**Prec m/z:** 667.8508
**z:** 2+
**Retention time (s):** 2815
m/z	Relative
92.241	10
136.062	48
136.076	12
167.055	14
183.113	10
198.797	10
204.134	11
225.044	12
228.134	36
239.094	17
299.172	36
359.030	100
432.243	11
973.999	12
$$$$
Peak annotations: 136.076 [imm(Y)] | 204.134 [y2] | 228.134 [b2] | 299.172 [b3] | 432.243 [y4]
Possible sequences:
1) INAVQDVYLDGK (90%)
Chemical formula: C59H95N15O20; Error: -0.5 ppm; Bonds covered: 4 of 11; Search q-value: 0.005; Precursor neutral mass: 1333.687 Da; Order taken from the database: I1-N2, V4-Y8, L9-D10, G11-K12

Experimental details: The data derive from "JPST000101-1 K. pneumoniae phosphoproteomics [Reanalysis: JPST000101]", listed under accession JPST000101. The origin of the sample is Klebsiella pneumoniae. Phosphoproteomics of bacteria using a phosphopeptide enrichment protocol designed to identify over 1000 phosphopeptides from a single bacterial sample, used to define serine/threonine phosphorylation motifs. Sample details: extract: phosphopeptide enrichment. Proteolysis: trypsin. The mass spectrometer used for acquisition was TripleTOF 5600.